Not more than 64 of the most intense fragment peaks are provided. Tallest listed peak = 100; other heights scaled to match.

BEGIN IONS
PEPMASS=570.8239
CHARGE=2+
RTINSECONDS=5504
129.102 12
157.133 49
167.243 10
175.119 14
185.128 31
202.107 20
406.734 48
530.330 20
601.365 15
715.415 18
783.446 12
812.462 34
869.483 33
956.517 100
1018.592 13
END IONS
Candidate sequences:
  ALSGPNAEILR, 0.99
Elemental formula: C49H85N15O16
Error: +3.0 ppm
Termini: one end was not made by the enzyme
Identified fragments: 956.517 = y9; 157.133 = a2; 406.734 = y7++; 812.462 = y7; 869.483 = y8; 185.128 = b2; 530.330 = y4; 715.415 = y6; 601.365 = y5; 175.119 = y1

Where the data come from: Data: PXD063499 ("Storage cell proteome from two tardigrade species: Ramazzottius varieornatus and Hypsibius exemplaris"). Species listed for the study: Ramazzottius varieornatus and Hypsibius exemplaris. The sample: material: storage cells; treatment: starved 48 h. The digest was prepared with trypsin. The fragmentation method was HCD, and the measurements were made on Orbitrap Exploris 480.